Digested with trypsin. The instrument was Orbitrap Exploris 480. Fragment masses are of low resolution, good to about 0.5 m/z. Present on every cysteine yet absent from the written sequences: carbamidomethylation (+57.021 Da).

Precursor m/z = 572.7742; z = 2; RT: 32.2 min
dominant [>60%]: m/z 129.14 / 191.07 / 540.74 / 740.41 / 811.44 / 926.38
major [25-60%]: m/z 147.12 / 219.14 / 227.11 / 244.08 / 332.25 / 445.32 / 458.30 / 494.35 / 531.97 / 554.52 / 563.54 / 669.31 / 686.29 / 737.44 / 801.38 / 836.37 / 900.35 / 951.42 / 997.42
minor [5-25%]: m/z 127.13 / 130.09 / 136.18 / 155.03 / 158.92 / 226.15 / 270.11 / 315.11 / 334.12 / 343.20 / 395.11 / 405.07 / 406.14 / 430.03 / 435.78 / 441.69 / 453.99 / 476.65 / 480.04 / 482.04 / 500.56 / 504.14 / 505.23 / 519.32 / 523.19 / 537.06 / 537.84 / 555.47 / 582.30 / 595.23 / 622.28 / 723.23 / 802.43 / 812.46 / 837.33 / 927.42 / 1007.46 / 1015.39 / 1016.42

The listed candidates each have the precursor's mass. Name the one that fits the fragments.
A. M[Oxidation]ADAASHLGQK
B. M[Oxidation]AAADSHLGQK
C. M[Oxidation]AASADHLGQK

A: M[Oxidation]ADAASHLGQK.

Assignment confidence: 0.99
What each peak is: 129.14 y1-18, 147.12 y1, 191.07 a2, 219.14 b2, 315.11 y3-17, 332.25 y3, 334.12 b3, 405.07 b4, 445.32 y4, 563.54 precursor-18^2, 582.30 y5, 669.31 y6, 740.41 y7, 811.44 y8, 812.46 y8 M+1, 926.38 y9, 927.42 y9 M+1, 997.42 y10